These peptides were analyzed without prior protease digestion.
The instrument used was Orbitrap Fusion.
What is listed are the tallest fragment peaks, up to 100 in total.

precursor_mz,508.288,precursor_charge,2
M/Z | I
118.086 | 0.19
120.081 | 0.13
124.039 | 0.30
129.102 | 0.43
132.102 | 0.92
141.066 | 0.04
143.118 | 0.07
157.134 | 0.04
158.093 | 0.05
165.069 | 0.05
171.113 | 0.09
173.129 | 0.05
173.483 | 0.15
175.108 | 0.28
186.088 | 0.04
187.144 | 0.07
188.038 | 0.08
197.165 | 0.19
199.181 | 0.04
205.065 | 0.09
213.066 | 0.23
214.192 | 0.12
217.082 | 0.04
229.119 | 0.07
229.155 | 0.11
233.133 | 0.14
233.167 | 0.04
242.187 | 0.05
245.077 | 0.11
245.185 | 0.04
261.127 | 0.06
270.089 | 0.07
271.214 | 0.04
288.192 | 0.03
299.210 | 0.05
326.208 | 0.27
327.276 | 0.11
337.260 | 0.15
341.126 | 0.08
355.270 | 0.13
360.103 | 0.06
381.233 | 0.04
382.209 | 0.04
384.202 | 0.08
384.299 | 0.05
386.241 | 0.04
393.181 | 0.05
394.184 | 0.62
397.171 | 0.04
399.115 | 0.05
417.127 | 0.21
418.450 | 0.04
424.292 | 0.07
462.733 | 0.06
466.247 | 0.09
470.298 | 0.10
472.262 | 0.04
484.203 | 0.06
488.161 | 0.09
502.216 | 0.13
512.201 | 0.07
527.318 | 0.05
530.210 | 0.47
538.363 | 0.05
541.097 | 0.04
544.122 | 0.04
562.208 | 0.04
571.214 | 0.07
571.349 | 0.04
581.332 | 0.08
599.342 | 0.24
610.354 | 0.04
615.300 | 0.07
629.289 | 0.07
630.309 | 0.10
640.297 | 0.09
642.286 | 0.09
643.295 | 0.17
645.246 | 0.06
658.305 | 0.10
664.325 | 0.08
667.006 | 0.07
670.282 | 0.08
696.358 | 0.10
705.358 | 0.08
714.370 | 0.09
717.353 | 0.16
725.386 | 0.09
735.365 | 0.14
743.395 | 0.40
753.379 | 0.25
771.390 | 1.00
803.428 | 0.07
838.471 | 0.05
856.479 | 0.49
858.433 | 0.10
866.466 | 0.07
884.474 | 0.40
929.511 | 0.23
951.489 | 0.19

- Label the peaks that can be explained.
  132.102 = y(1)+ | 245.185 = y(2)+ | 242.187 = b(2)+ | 355.270 = b(3)+ | 470.298 = b(4)+ | 599.342 = b(5)+ | 714.370 = b(6)+ | 771.390 = b(7)+ | 884.474 = b(8)+ | 643.295 = y(6)-H2O+ | 337.260 = b(3)-H2O+ | 581.332 = b(5)-H2O+ | 696.358 = b(6)-H2O+ | 753.379 = b(7)-H2O+ | 866.466 = b(8)-H2O+ | 214.192 = a(2)+ | 327.276 = a(3)+ | 571.349 = a(5)+ | 743.395 = a(7)+ | 856.479 = a(8)+ | 360.103 = DED internal | 417.127 = DEDG internal

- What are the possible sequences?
  KIIDEDGLL (99%)

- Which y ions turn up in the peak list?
  y1 and y2.

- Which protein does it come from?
  Replication factor C subunit 1 (RFC1, P35251), residues 468 to 476.

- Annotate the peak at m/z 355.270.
  At m/z 355.270 the ion is b(3)+, which denotes the first 3 residues (KII), charge 1+.

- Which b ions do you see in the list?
  b2, b3, b4, b5, b6, b7 and b8.